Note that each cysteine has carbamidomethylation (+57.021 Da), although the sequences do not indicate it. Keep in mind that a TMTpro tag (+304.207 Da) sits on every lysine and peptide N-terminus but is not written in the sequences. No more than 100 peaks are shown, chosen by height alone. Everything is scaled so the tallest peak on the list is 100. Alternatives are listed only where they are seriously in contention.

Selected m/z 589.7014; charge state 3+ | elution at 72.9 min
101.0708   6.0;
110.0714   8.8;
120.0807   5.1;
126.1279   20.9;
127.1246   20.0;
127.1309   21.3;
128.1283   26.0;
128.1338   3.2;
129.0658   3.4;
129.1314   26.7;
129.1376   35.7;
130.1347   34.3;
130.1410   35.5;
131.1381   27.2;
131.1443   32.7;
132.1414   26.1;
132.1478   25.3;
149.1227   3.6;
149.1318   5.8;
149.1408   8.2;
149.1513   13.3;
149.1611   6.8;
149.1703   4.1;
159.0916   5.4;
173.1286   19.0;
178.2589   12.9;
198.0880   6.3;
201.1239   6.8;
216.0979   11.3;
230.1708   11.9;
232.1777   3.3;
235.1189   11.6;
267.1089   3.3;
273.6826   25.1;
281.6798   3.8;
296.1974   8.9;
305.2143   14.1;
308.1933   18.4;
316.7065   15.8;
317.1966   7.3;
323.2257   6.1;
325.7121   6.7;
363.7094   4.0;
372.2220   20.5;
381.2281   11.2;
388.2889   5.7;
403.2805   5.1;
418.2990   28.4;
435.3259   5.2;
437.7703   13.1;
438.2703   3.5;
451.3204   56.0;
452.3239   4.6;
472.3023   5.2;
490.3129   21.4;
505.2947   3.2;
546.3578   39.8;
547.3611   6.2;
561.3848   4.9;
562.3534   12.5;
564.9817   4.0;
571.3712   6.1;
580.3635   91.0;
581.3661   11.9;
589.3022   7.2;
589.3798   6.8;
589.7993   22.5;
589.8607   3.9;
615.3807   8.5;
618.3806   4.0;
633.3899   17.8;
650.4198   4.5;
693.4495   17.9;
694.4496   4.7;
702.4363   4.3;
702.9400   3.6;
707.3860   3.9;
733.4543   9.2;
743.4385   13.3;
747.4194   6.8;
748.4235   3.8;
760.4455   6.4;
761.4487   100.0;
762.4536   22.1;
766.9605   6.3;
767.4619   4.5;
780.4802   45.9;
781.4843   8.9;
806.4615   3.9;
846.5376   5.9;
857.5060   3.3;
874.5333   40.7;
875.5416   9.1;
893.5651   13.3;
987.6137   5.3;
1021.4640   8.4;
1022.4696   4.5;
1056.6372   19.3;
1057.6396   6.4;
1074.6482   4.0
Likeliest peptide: LQSQLLSIEK - 65% or LQSQLLSLEK - 35%
I/L variants: identical fragment masses.
Precursor neutral mass: 1766.082 Da
Peaks accounted for (first sequence): imm(Q) at 101.0708 | reporter ion at 126.1279 | reporter ion at 127.1246 | reporter ion at 127.1309 | reporter ion at 128.1283 | reporter ion at 128.1338 | reporter ion at 129.1314 | reporter ion at 129.1376 | reporter ion at 130.1347 | reporter ion at 130.1410 | reporter ion at 131.1381 | reporter ion at 131.1443 | reporter ion at 132.1414 | reporter ion at 132.1478 | LS-CO internal at 173.1286 | QS-H2O internal at 198.0880 | LS internal at 201.1239 | QS internal at 216.0979 | y2-H2O++ at 281.6798 | whole tag at 305.2143 | b1 at 418.2990 | y1 at 451.3204 | y1 isotope at 452.3239 | b2 at 546.3578 | b2 isotope at 547.3611 | y2-H2O at 562.3534 | y2 at 580.3635 | y2 isotope at 581.3661 | b3-H2O at 615.3807 | b3 at 633.3899 | y3 at 693.4495 | y3 isotope at 694.4496 | a4 at 733.4543 | b4-H2O at 743.4385 | b4 at 761.4487 | b4 isotope at 762.4536 | y4 at 780.4802 | y4 isotope at 781.4843 | a5 at 846.5376 | b5-NH3 at 857.5060 | b5 at 874.5333 | b5 isotope at 875.5416 | y5 at 893.5651 | b6 at 987.6137 | b7-H2O at 1056.6372 | b7-H2O isotope at 1057.6396 | b7 at 1074.6482

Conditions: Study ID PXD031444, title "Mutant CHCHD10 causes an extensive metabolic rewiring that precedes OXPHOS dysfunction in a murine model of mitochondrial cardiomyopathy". The biological source of the sample is Mus musculus. Enzyme: trypsin. MS2 spectra: HCD, acquired on Orbitrap Fusion Lumos.